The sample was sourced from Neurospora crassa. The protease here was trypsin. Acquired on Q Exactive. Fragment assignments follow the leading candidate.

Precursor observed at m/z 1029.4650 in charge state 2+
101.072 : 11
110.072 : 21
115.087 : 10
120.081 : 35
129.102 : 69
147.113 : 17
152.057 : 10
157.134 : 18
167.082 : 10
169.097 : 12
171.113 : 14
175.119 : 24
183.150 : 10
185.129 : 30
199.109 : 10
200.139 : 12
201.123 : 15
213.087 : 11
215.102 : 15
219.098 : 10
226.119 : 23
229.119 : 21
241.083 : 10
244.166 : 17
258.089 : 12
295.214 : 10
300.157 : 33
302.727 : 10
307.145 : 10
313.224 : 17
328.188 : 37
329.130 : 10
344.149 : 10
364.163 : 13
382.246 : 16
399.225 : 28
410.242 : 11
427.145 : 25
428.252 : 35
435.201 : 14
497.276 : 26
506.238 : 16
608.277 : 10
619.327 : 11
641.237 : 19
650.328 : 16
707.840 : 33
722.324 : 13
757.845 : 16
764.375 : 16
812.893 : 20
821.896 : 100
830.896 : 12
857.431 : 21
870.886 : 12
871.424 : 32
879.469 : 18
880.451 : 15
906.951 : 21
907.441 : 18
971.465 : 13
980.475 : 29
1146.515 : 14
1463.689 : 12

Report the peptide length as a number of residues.
18 residues long.

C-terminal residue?
Glutamate (E)

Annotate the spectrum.
y2 +AE	219.098
y13	1463.689
b2 +KA	200.139
b3 +I	313.224
b4 +D	428.252
b15++	870.886
y3-H2O	300.157
b3-H2O	295.214
b4-H2O	410.242
b5-H3PO4	497.276
b8-H3PO4	879.469
b12-H3PO4++	650.328
b13-H3PO4++	707.840
b15-H3PO4++	821.896
b16-H3PO4++	871.424
b17-H3PO4++	906.951
precursor-H3PO4++	980.475
int. LDV	328.188
int. DDL	344.149
int. LDVA	399.225
imm(H)	110.072

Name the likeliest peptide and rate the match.
KAIDS(+79.97)PERPAHDDLDVAE (99%)

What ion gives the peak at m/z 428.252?
m/z 428.252 is due to b4, that is, the first 4 residues (KAID), charge 1+.

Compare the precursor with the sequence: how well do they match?
The computed m/z is 1029.4624; the error is therefore +2.5 ppm.

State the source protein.
RRM domain-containing protein (NCU03990, V5INA7), residues 182 to 199.